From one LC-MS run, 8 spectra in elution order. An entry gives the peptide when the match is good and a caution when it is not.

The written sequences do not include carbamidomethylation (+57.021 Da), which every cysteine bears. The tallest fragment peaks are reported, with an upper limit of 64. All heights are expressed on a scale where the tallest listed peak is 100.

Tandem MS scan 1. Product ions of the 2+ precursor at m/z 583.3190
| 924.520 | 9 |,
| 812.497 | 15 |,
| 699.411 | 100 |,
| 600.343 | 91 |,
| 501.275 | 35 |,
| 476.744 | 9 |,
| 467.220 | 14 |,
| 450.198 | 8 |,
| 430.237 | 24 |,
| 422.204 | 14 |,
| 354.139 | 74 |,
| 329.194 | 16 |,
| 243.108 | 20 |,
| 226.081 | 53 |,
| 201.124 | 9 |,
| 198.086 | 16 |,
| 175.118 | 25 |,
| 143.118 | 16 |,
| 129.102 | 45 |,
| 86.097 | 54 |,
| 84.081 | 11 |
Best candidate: N(-nh3)GAQIVVATPGR (low, 40%) or NGAQ(-nh3)IVVATPGR (very low, 30%) or another sequence or form (very low, 30%)
Localization is not certain.
Peak labels, assuming the first:
| 924.520 | 9 | "unknown",
| 812.497 | 15 | "y(8)",
| 699.411 | 100 | "y(7)",
| 600.343 | 91 | "y(6)",
| 501.275 | 35 | "y(5)",
| 476.744 | 9 | "unknown",
| 467.220 | 14 | "b(5)",
| 450.198 | 8 | "b(5)-NH3",
| 430.237 | 24 | "y(4)",
| 422.204 | 14 | "unknown",
| 354.139 | 74 | "b(4)",
| 329.194 | 16 | "y(3)",
| 243.108 | 20 | "unknown",
| 226.081 | 53 | "b(3)",
| 201.124 | 9 | "unknown",
| 198.086 | 16 | "a(3)",
| 175.118 | 25 | "y(1)",
| 143.118 | 16 | "unknown",
| 129.102 | 45 | "unknown",
| 86.097 | 54 | "immonium L/I",
| 84.081 | 11 | "unknown"

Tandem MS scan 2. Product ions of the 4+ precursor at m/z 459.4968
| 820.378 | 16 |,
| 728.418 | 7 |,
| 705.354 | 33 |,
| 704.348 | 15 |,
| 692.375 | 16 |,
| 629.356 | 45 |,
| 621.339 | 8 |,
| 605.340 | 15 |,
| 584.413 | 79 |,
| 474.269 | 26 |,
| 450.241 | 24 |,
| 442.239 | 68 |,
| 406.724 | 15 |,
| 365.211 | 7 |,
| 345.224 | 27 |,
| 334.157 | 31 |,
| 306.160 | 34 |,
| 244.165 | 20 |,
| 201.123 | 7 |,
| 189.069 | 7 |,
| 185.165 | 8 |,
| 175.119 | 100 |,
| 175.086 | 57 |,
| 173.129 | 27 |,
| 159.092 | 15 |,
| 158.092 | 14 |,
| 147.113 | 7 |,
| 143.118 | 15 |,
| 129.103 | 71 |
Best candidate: HIIHEVTSPQAFEGLR picked at isotope +1 (high, 90%)
Peak labels:
| 820.378 | 16 | "unknown",
| 728.418 | 7 | "unknown",
| 705.354 | 33 | "unknown",
| 704.348 | 15 | "unknown",
| 692.375 | 16 | "y(6)",
| 629.356 | 45 | "unknown",
| 621.339 | 8 | "y(5)",
| 605.340 | 15 | "unknown",
| 584.413 | 79 | "unknown",
| 474.269 | 26 | "y(4)",
| 450.241 | 24 | "b(8)-H2O 2+",
| 442.239 | 68 | "unknown",
| 406.724 | 15 | "b(7)-H2O 2+",
| 365.211 | 7 | "b(6) 2+",
| 345.224 | 27 | "y(3)",
| 334.157 | 31 | "unknown",
| 306.160 | 34 | "unknown",
| 244.165 | 20 | "unknown",
| 201.123 | 7 | "unknown",
| 189.069 | 7 | "unknown",
| 185.165 | 8 | "unknown",
| 175.119 | 100 | "y(1)",
| 175.086 | 57 | "unknown",
| 173.129 | 27 | "unknown",
| 159.092 | 15 | "unknown",
| 158.092 | 14 | "y(1)-NH3",
| 147.113 | 7 | "unknown",
| 143.118 | 15 | "unknown",
| 129.103 | 71 | "unknown"

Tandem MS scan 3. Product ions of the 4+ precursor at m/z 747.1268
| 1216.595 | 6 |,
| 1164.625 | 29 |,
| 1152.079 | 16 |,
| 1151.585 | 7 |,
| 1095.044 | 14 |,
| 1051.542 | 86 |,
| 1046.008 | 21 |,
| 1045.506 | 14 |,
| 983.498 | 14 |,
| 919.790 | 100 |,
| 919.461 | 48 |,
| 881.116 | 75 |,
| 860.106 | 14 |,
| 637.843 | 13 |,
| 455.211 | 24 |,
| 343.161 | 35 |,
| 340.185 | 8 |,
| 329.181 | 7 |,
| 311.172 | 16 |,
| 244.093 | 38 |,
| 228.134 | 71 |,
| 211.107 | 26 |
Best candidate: VQDPLEIVGLRDTTTTTCTGVEM(ox)FRK picked at isotope +2 (moderate, 70%) or VQDPLEIVGLRETSTTTCTGVEM(ox)FRK picked at isotope +2 (very low, 20%)
Another sequence also explains some of the peaks.
Peak labels, assuming the first:
| 1216.595 | 6 | "unknown",
| 1164.625 | 29 | "unknown",
| 1152.079 | 16 | "y(20) 2+ iso1",
| 1151.585 | 7 | "y(20) 2+",
| 1095.044 | 14 | "y(19) 2+",
| 1051.542 | 86 | "b(19) 2+",
| 1046.008 | 21 | "y(18) 2+ iso1",
| 1045.506 | 14 | "y(18) 2+",
| 983.498 | 14 | "y(8)",
| 919.790 | 100 | "y(24) 3+ iso1",
| 919.461 | 48 | "y(24) 3+",
| 881.116 | 75 | "y(23) 3+",
| 860.106 | 14 | "unknown",
| 637.843 | 13 | "unknown",
| 455.211 | 24 | "int. DPLE",
| 343.161 | 35 | "b(3)",
| 340.185 | 8 | "int. PLE",
| 329.181 | 7 | "unknown",
| 311.172 | 16 | "unknown",
| 244.093 | 38 | "int. QD",
| 228.134 | 71 | "b(2)",
| 211.107 | 26 | "b(2)-NH3"

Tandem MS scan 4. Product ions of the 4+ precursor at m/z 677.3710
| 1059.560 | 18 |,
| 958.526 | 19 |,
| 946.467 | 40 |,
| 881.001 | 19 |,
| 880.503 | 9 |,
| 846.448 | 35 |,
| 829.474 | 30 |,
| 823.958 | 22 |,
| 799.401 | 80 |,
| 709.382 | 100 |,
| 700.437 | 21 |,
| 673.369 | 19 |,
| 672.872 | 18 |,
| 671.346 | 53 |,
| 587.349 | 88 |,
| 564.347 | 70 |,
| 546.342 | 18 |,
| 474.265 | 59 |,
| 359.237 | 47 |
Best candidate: GRVVGSDQFLTKPFSKEELLDAIR picked at isotope +1 (high, 90%)
Peak labels:
| 1059.560 | 18 | "b(10)",
| 958.526 | 19 | "y(8)",
| 946.467 | 40 | "b(9)",
| 881.001 | 19 | "y(15) 2+ iso1",
| 880.503 | 9 | "y(15) 2+",
| 846.448 | 35 | "unknown",
| 829.474 | 30 | "y(7)",
| 823.958 | 22 | "y(14) 2+",
| 799.401 | 80 | "b(8)",
| 709.382 | 100 | "y(12) 2+",
| 700.437 | 21 | "y(6)",
| 673.369 | 19 | "unknown",
| 672.872 | 18 | "precursor-NH3 4+",
| 671.346 | 53 | "b(7)",
| 587.349 | 88 | "y(5)",
| 564.347 | 70 | "unknown",
| 546.342 | 18 | "unknown",
| 474.265 | 59 | "y(4)",
| 359.237 | 47 | "y(3)"

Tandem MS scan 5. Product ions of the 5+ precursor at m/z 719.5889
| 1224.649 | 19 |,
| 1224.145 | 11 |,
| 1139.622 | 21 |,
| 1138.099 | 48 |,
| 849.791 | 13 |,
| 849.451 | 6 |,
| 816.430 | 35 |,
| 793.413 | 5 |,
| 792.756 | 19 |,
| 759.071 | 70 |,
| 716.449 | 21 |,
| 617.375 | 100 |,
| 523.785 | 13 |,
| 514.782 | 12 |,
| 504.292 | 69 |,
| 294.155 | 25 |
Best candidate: HGVPLIVDNTVATPVLCRPFEHGADIVVHSLTK picked at isotope +2 (moderate, 80%) or HGVPLIVDNTVATPILCRPFEHGADVVVHSLTK picked at isotope +2 (very low, 10%)
Another sequence also explains some of the peaks.
Peak labels, assuming the first:
| 1224.649 | 19 | "y(22) 2+ iso1",
| 1224.145 | 11 | "y(22) 2+",
| 1139.622 | 21 | "unknown",
| 1138.099 | 48 | "y(20) 2+",
| 849.791 | 13 | "y(23) 3+ iso1",
| 849.451 | 6 | "y(23) 3+",
| 816.430 | 35 | "y(22) 3+",
| 793.413 | 5 | "unknown",
| 792.756 | 19 | "y(21) 3+",
| 759.071 | 70 | "y(20) 3+",
| 716.449 | 21 | "b(7)",
| 617.375 | 100 | "b(6)",
| 523.785 | 13 | "b(10) 2+",
| 514.782 | 12 | "b(10)-H2O 2+",
| 504.292 | 69 | "b(5)",
| 294.155 | 25 | "b(3)"

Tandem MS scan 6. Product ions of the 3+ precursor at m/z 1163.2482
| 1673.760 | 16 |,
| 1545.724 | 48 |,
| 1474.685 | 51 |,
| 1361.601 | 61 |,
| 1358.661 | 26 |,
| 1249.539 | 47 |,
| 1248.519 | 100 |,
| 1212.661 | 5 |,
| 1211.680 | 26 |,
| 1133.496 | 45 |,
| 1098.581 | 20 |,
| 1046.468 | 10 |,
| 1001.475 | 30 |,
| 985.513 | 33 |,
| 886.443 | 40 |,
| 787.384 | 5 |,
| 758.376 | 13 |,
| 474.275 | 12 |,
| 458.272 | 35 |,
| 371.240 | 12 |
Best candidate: PSKTCNVVVLLSGSGSNLQALIDSCQGQDSPVR picked at isotope +1 (high, 85%) or another sequence or form (very low, 15%)
Peak labels:
| 1673.760 | 16 | "y(15)",
| 1545.724 | 48 | "y(14)",
| 1474.685 | 51 | "y(13)",
| 1361.601 | 61 | "y(12)",
| 1358.661 | 26 | "unknown",
| 1249.539 | 47 | "unknown",
| 1248.519 | 100 | "y(11)",
| 1212.661 | 5 | "unknown",
| 1211.680 | 26 | "b(11)",
| 1133.496 | 45 | "y(10)",
| 1098.581 | 20 | "b(10)",
| 1046.468 | 10 | "y(9)",
| 1001.475 | 30 | "unknown",
| 985.513 | 33 | "b(9)",
| 886.443 | 40 | "b(8)",
| 787.384 | 5 | "b(7)",
| 758.376 | 13 | "y(7)",
| 474.275 | 12 | "unknown",
| 458.272 | 35 | "y(4)",
| 371.240 | 12 | "y(3)"

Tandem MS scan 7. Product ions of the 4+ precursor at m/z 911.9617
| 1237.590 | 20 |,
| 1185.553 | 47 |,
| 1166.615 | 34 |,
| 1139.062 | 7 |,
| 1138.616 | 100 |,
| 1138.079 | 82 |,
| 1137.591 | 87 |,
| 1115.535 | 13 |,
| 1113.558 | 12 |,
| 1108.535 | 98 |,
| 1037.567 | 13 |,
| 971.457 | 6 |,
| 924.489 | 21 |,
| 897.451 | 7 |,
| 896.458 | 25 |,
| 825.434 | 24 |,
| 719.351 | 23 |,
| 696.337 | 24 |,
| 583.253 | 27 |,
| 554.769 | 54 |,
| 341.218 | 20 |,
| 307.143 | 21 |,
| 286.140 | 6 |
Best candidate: VLQAGGDCLGVDLAPGTYHGLVVLEPDSILFECK picked at isotope +2 (high, 90%)
Peak labels:
| 1237.590 | 20 | "y(10)",
| 1185.553 | 47 | "b(12)",
| 1166.615 | 34 | "unknown",
| 1139.062 | 7 | "unknown",
| 1138.616 | 100 | "unknown",
| 1138.079 | 82 | "b(23)-H2O 2+",
| 1137.591 | 87 | "unknown",
| 1115.535 | 13 | "unknown",
| 1113.558 | 12 | "unknown",
| 1108.535 | 98 | "y(9)",
| 1037.567 | 13 | "unknown",
| 971.457 | 6 | "b(10)",
| 924.489 | 21 | "unknown",
| 897.451 | 7 | "unknown",
| 896.458 | 25 | "y(7)",
| 825.434 | 24 | "unknown",
| 719.351 | 23 | "unknown",
| 696.337 | 24 | "y(5)",
| 583.253 | 27 | "y(4)",
| 554.769 | 54 | "y(9) 2+",
| 341.218 | 20 | "b(3)",
| 307.143 | 21 | "y(2)",
| 286.140 | 6 | "unknown"

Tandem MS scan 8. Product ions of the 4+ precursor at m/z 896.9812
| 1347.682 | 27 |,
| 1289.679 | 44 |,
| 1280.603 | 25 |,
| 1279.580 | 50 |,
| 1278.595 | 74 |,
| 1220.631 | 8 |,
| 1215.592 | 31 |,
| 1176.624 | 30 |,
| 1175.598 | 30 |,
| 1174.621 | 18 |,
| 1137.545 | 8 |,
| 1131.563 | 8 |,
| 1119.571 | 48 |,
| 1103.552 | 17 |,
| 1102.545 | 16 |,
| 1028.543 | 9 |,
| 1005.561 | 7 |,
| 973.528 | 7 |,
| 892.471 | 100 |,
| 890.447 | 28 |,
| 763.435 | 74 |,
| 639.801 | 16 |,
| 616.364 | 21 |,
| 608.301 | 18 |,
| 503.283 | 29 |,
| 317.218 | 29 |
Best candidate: ILQEPHASLTEQYQALLKTEGLNIEFLADGIK picked at isotope +2 (low, 45%) or ILQEPHASLTEQYQALLKTEGLNIEFIADGIK picked at isotope +2 (low, 45%) or another sequence or form (very low, 10%)
Leucine and isoleucine cannot be told apart here.
Peak labels, assuming the first:
| 1347.682 | 27 | "b(12)",
| 1289.679 | 44 | "b(23) 2+",
| 1280.603 | 25 | "unknown",
| 1279.580 | 50 | "unknown",
| 1278.595 | 74 | "unknown",
| 1220.631 | 8 | "unknown",
| 1215.592 | 31 | "unknown",
| 1176.624 | 30 | "unknown",
| 1175.598 | 30 | "unknown",
| 1174.621 | 18 | "unknown",
| 1137.545 | 8 | "unknown",
| 1131.563 | 8 | "unknown",
| 1119.571 | 48 | "y(30) 3+",
| 1103.552 | 17 | "unknown",
| 1102.545 | 16 | "unknown",
| 1028.543 | 9 | "unknown",
| 1005.561 | 7 | "y(9)",
| 973.528 | 7 | "unknown",
| 892.471 | 100 | "y(8)",
| 890.447 | 28 | "unknown",
| 763.435 | 74 | "y(7)",
| 639.801 | 16 | "unknown",
| 616.364 | 21 | "y(6)",
| 608.301 | 18 | "unknown",
| 503.283 | 29 | "y(5)",
| 317.218 | 29 | "y(3)"

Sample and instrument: The sample was obtained from Pseudomonas putida KT2440. Recorded for this sample: strain: PaW85 (KT2440 isogenic); material: whole cells; genotype: truA deletion; medium: M9 glucose + casamino acids; time: mid-log phase. The peptides result from digestion with trypsin. Data were collected on LTQ Orbitrap XL.